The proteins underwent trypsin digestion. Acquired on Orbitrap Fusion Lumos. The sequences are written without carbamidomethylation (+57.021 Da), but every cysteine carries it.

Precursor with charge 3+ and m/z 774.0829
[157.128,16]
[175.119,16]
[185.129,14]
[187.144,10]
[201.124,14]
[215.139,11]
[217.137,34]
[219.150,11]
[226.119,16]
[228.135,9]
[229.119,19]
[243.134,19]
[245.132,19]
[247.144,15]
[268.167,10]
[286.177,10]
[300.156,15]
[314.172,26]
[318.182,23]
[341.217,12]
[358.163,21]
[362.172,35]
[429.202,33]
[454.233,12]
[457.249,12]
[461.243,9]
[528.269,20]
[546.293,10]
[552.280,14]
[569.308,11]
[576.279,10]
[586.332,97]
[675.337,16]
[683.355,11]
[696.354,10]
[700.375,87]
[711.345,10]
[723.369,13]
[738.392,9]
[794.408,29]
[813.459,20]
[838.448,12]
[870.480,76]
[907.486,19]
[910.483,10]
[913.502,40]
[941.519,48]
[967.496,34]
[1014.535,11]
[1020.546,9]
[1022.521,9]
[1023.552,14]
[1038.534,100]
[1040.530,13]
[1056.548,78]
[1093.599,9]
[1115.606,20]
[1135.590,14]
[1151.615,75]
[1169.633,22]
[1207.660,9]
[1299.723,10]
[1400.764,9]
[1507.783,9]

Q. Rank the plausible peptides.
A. {"MLLELTHEAIIDAGINPQSVR": "confident, 99%"}

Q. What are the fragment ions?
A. 175.119 (y1), 187.144 (internal LT-CO), 201.124 (internal ID-CO), 215.139 (internal LT), 217.137 (a2), 226.119 (internal PQ), 228.135 (internal IN), 229.119 (internal ID), 243.134 (internal LE), 245.132 (b2), 300.156 (internal IDA), 314.172 (internal EAI), 569.308 (y5-NH3), 586.332 (y5), 683.355 (y6-NH3), 700.375 (y6), 813.459 (y7), 838.448 (b7), 870.480 (y8), 907.486 (b17-H2O++), 941.519 (y9), 967.496 (b8), 1038.534 (b9), 1056.548 (y10), 1151.615 (b10), 1169.633 (y11), 1507.783 (b14)
Apparently also in the isolation window: ALTILCLHTAITTPQLDALEK [z=3] - 185.129 (b2), 286.177 (b3), 913.502 (y8), 1299.723 (y12), 1400.764 (y13)